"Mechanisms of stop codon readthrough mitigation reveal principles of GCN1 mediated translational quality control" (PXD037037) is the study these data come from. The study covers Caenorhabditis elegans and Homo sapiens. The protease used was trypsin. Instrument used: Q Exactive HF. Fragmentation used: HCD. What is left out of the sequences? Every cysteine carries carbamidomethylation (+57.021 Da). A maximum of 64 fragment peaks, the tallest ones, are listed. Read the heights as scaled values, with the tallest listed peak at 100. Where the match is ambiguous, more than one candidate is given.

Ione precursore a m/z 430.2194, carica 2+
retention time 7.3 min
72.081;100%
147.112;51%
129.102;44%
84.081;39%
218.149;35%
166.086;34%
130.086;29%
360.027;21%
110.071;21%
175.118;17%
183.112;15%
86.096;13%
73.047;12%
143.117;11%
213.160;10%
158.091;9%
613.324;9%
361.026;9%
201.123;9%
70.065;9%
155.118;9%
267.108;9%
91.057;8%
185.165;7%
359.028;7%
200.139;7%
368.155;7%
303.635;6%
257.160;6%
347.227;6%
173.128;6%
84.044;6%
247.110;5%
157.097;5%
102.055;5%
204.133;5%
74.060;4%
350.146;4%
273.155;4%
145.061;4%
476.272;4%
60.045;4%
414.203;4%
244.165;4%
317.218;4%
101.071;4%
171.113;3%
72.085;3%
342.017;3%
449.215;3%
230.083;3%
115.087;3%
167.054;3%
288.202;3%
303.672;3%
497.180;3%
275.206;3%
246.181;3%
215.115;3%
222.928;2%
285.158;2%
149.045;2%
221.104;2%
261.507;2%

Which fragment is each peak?
147.11 y1 +K, 246.18 y2 +V, 347.23 y3 +T, 476.27 y4 +E, 613.32 y5 +H, 247.11 b2 +VM[Oxidation], 129.10 y1-H2O, 130.09 y1-NH3, 183.11 b2-CH4SO, 449.22 b4-CH4SO, 350.15 int. HET-H2O, 368.16 int. HET, 72.08 imm. V, 74.06 imm. T, 84.04 imm. E-H2O, 84.08 imm. K-NH3, 102.06 imm. E, 110.07 imm. H

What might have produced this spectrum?
VM[Oxidation]HETVK [0.99]

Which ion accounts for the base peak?
m/z 72.081 is labelled imm. V, which refers to the immonium ion of valine.

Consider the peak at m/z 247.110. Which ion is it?
m/z 247.110, ion b2, the first 2 residues (VM), charge 1+.

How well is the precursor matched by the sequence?
Calculated m/z: 430.2207; error: -3.1 ppm.